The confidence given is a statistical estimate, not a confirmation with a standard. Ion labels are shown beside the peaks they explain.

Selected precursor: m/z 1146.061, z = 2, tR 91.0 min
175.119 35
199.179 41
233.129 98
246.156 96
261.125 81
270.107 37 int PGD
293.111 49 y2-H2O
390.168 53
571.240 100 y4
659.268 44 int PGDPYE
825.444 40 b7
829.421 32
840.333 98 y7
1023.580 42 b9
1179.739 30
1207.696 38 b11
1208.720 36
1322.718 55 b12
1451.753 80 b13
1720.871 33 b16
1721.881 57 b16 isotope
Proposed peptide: LRIEPTDVVAIDEPGDPYEY, 90%
Modified residues: none | Formula: C103H155N23O36 | Cleavages seen: 6 of 19

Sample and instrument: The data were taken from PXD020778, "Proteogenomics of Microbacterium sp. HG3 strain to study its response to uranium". The origin of the sample is Microbacterium sp. Sample conditions: strain: HG3. Enzyme used for proteolysis: trypsin. Instrument | Q Exactive HF.